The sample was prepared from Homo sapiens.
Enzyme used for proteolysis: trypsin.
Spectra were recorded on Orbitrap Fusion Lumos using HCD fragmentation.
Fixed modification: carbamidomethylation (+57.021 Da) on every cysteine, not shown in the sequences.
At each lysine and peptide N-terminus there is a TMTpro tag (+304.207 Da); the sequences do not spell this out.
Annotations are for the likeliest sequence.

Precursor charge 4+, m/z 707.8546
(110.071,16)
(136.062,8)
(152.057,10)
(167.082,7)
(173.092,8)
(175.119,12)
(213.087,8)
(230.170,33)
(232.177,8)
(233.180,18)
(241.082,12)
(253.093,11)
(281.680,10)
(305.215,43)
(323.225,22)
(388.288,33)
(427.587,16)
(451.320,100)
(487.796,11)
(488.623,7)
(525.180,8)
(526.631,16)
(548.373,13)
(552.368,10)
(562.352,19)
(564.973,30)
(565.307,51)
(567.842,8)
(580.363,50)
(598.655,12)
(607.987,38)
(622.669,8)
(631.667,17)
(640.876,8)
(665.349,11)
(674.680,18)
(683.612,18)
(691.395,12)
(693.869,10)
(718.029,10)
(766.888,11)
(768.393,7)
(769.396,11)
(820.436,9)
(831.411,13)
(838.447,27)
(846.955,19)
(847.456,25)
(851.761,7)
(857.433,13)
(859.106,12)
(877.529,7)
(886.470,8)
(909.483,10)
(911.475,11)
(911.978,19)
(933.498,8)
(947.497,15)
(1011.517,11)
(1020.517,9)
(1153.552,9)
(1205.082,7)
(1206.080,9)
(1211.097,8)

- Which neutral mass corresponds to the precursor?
  Applying (m/z − 1.00728) × 4 yields 2827.389 Da.

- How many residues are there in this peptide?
  Residue count: 15.

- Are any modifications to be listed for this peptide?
  Yes. To report: phosphorylation on S7.

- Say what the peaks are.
  y_1 at 451.320 | y_2 at 580.363 | y_4 at 838.447 | y_5 at 909.483 | y_7 at 1153.552 | b_5^2 at 640.876 | b_5^3 at 427.587 | y_2-H2O at 562.352 | y_2-H2O^2 at 281.680 | y_3-H2O at 691.395 | y_4-H2O at 820.436 | y_6-H2O at 1020.517 | b_4-NH3^2 at 567.842 | b_9-H3PO4^2 at 846.955 | b_10-H3PO4^2 at 911.475 | b_12-H3PO4^2 at 1011.517 | intact tag at 305.215 | b_9-H3PO4^2 13C at 847.456 | b_10-H3PO4^2 13C at 911.978

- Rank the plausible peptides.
  EREKEIS(+79.97)DDEAEEEK (99%)